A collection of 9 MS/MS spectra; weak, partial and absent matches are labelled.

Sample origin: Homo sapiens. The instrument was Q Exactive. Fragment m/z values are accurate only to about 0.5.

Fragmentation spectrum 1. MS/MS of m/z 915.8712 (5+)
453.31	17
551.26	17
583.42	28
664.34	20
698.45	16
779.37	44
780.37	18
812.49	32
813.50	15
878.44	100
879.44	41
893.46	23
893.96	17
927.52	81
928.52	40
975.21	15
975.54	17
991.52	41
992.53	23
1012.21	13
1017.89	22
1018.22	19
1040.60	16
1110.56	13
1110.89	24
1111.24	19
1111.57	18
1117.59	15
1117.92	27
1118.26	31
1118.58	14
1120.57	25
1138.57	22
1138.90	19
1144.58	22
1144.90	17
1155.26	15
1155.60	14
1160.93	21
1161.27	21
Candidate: unidentified

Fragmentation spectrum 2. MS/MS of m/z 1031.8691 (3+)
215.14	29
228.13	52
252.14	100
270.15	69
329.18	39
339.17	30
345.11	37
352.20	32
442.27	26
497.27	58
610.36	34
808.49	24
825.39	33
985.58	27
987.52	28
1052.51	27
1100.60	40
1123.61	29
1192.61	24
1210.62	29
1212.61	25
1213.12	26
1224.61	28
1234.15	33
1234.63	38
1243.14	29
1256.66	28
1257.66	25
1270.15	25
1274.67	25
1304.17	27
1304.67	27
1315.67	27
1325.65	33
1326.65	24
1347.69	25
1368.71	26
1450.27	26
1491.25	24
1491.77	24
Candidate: unknown

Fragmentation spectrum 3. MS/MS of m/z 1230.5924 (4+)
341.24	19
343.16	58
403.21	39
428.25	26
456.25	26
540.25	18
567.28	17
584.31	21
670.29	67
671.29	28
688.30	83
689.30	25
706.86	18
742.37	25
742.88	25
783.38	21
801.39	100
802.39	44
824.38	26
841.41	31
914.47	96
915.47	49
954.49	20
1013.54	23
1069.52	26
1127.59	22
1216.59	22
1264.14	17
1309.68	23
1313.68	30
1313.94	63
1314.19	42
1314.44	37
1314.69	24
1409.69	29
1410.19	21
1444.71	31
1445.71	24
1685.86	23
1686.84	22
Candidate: no confident match

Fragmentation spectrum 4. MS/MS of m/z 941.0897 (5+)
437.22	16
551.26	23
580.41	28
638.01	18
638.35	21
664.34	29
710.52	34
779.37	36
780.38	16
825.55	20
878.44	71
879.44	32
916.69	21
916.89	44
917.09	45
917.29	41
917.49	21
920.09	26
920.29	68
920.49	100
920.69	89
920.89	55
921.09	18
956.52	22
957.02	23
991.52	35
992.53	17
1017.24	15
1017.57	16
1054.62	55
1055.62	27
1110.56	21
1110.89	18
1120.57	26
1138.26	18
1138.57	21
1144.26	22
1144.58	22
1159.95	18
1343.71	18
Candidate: no peptide assigned

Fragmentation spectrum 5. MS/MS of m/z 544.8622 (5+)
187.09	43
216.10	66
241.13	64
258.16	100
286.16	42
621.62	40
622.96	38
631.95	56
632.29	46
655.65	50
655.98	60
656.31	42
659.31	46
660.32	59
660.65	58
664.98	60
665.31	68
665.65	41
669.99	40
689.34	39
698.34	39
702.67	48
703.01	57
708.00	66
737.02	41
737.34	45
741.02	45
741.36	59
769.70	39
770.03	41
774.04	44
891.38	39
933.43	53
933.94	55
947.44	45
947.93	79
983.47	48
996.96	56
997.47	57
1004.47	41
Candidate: unidentified

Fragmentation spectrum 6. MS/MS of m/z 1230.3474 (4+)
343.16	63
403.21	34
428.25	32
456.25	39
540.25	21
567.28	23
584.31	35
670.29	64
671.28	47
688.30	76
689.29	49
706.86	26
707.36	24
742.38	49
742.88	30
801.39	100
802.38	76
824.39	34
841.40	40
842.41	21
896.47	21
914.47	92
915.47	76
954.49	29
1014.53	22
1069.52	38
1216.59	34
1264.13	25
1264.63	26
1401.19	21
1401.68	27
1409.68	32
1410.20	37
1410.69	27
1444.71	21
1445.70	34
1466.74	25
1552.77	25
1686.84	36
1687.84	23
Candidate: unidentified

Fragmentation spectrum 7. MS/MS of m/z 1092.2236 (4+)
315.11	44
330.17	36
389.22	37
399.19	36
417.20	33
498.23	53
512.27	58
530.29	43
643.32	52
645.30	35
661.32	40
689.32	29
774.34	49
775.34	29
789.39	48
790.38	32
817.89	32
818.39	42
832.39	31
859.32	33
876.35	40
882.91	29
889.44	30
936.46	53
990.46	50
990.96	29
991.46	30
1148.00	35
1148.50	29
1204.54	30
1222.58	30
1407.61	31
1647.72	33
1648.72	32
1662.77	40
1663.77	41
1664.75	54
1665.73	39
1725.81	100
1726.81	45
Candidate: unassigned

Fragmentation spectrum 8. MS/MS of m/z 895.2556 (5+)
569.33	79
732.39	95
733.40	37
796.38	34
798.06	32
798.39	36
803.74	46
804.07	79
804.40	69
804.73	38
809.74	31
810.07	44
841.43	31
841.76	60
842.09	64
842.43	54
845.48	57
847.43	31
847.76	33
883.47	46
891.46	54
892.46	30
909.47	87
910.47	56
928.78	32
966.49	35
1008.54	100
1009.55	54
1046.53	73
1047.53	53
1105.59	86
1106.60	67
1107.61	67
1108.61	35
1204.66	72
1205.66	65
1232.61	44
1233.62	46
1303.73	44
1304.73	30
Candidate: not identified

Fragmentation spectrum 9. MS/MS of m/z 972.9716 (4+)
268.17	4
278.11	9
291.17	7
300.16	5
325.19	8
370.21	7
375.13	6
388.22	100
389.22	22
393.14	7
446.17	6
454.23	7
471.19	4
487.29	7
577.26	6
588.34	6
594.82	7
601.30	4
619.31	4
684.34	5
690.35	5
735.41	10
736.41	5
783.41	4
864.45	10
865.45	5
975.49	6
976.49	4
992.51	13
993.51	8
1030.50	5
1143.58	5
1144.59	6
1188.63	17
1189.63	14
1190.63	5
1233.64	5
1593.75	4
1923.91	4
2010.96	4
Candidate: not identified